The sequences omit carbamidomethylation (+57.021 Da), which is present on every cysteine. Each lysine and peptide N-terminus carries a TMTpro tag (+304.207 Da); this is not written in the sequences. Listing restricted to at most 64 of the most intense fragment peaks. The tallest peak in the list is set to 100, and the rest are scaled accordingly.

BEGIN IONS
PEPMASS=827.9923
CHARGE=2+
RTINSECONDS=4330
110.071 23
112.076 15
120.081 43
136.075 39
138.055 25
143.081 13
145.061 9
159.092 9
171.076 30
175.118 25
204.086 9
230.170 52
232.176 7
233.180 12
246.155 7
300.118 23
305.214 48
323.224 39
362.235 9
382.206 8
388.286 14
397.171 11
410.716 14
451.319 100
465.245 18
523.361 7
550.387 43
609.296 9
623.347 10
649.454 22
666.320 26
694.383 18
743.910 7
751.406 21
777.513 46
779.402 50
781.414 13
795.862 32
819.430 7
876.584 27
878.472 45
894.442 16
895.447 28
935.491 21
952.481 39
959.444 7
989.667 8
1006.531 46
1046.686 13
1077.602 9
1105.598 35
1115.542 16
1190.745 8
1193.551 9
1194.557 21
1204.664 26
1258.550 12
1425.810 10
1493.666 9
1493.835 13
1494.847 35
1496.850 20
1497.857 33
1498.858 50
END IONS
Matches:
1) CGSGIVGAVVK [99%]
Explained intensity: 42%
Bonds covered: 9 of 10
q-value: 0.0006
Protein: PDZ and LIM domain protein 3 (PDLIM3, Q53GG5)
Protein positions: 297-307
Organism: Homo sapiens
Order not fixed by the main ion series: G2-S3
Fragment ions: y1+ at 451.319; y2+ at 550.387; y3+ at 649.454; y5+ at 777.513; y6+ at 876.584; y7+ at 989.667; y8+ at 1046.686; y10+ at 1190.745; b1+ at 465.245; b3+ at 609.296; b4+ at 666.320; b5+ at 779.402; b6+ at 878.472; b7+ at 935.491; b8+ at 1006.531; b9+ at 1105.598; b10+ at 1204.664; a5+ at 751.406; a9+ at 1077.602; tag ion at 305.214

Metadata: Sample origin: Homo sapiens. Proteolysis: trypsin. Instrument: Orbitrap Exploris 480 (fragmentation by HCD).